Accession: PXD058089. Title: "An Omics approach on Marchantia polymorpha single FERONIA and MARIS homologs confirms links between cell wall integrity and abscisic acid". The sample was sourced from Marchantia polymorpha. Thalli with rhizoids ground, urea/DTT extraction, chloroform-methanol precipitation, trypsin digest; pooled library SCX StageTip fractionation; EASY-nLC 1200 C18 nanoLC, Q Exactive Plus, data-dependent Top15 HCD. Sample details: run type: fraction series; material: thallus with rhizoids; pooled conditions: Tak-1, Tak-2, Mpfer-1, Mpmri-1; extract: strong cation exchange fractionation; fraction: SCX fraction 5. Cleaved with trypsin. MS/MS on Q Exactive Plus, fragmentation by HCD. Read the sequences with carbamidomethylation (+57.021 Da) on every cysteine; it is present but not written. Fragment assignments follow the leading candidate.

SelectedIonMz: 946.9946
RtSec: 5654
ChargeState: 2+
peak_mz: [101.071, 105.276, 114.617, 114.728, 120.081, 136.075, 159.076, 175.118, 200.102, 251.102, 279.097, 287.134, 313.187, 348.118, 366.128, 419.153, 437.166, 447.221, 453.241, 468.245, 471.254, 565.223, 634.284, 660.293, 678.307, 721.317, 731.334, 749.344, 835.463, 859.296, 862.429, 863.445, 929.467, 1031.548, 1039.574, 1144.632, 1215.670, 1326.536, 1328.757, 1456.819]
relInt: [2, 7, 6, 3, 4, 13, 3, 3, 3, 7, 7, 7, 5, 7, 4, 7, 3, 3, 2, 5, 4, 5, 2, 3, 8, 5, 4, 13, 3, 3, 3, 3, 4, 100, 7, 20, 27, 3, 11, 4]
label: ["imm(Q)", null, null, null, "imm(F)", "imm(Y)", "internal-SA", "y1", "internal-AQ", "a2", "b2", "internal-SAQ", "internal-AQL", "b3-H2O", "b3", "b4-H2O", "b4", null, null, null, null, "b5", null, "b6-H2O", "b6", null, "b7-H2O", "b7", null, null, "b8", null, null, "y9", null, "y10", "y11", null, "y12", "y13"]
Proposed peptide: DYSAQLAIPAAEEFVLR
Match confidence: 99%
Formula: C86H133N21O27; Calculated mass: 1891.9680 Da; Intensity explained: 82%; Bond coverage: 8 of 16; Precursor neutral mass: 1891.975 Da